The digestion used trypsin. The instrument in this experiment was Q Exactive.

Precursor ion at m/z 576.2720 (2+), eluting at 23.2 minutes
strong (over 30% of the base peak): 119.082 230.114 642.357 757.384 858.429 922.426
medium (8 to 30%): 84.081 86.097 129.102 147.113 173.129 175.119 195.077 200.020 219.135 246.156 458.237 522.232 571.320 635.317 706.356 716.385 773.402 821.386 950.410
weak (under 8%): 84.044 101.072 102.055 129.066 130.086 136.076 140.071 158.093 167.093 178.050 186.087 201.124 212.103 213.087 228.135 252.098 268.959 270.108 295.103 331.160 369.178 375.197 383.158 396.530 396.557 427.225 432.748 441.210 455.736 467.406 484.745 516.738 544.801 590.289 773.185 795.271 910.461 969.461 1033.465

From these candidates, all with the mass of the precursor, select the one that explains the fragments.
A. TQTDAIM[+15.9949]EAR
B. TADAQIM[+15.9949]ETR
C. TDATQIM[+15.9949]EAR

A, i.e. TQTDAIM[+15.9949]EAR.

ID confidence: confident
Peak labels:
y1: 175.12
y2: 246.16
y3: 375.20
y4: 522.23
y5: 635.32
y6: 706.36
y7: 821.39
y8: 922.43
b2: 230.11
b3: 331.16
y1-NH3: 158.09
y4-CH4SO: 458.24
y5-CH4SO: 571.32
y6-CH4SO: 642.36
y7-CH4SO: 757.38
y8-CH4SO: 858.43
y9-NH3: 1033.47
y9-H2O++: 516.74
b2-H2O: 212.10
b2-NH3: 213.09
E-H2O immonium: 84.04
L/I immonium: 86.10
Q immonium: 101.07
E immonium: 102.06